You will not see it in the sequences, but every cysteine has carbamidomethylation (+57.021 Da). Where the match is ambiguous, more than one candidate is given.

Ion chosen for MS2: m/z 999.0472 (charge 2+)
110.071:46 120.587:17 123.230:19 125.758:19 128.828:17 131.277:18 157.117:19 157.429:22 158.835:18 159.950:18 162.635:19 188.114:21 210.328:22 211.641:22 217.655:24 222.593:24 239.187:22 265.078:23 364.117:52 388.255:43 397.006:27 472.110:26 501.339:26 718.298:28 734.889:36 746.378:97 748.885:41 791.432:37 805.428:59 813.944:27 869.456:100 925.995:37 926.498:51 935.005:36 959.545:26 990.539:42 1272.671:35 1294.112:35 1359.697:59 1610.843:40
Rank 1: LRQQPLNSTSFSHLQLK
Confidence: highly likely
PTMs: none
Formula: C88H145N27O26
Calculated mass: 1996.0854 Da
Precursor error: -2.8 ppm
Explained intensity: 43%
Matched peaks:
b15(2+): 869.456
b12: 1359.697
b14(2+): 805.428
b16(2+) 13C: 926.498
Imm-H: 110.071
y3: 388.255
precursor-NH3(2+): 990.539
b13(2+): 748.885
y14-H2O(2+): 791.432
b16(2+): 925.995
b11: 1272.671
y4: 501.339

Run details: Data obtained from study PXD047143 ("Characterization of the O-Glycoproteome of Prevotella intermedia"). The sample originates from Prevotella intermedia ATCC 25611 = DSM 20706. Conditions of this sample: strain: ATCC 25611. Peptides were generated by digestion with trypsin. Spectrometer: Orbitrap Fusion Lumos.